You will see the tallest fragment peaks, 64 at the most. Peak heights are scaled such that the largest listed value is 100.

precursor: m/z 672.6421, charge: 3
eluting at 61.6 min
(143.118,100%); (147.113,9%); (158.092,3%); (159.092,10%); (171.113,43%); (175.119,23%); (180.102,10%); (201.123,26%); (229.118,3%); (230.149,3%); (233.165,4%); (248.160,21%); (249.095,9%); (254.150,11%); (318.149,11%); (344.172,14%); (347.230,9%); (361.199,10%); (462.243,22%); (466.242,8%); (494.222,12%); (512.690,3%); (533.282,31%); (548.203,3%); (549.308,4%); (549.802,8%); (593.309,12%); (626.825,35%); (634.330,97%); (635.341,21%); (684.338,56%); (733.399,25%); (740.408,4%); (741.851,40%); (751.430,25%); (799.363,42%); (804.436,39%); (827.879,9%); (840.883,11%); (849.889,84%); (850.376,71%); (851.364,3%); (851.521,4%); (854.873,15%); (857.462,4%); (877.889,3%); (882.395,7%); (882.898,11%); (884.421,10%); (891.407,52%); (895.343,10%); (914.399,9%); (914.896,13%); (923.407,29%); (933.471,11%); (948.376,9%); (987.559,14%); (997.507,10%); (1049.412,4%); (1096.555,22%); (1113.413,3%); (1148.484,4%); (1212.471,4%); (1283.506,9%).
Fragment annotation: [(175.119, "y1 +R"), (361.199, "y2 +W"), (462.243, "y3 +T"), (533.282, "y4 +A"), (634.330, "y5 +T"), (733.399, "y6 +V"), (804.436, "y7 +A"), (933.471, "y8 +E"), (626.825, "y10^2 +RY"), (684.338, "y11^2 +D"), (741.851, "y12^2 +D"), (799.363, "y13^2 +D"), (849.889, "y14^2 +T"), (923.407, "y15^2 +M[Oxidation]"), (171.113, "b2 +GL"), (318.149, "b3 +M[Oxidation]"), (158.092, "y1-NH3"), (344.172, "y2-NH3"), (840.883, "y14-H2O^2"), (891.407, "y15-CH4SO^2"), (914.399, "y15-H2O^2"), (914.896, "y15-NH3^2"), (254.150, "b3-CH4SO"), (1148.484, "b10-CH4SO"), (143.118, "a2"), (201.123, "int. VT"), (159.092, "immonium W")]
Rank 1: GLM[Oxidation]TDDDRYEAVTATWR [high, 99%]
Theoretical neutral mass: 2014.9055 Da
Error: -0.5 ppm
Neutral mass: 2014.904 Da
Stretches of unproven order: G1-L2, R8-Y9

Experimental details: This one is from Streptococcus mutans serotype C. Experimental condition: material: cytoplasmic membrane; medium: Terleckyj defined medium; genotype: sfp deletion. Proteolysis: trypsin. The spectra were recorded on Q Exactive HF.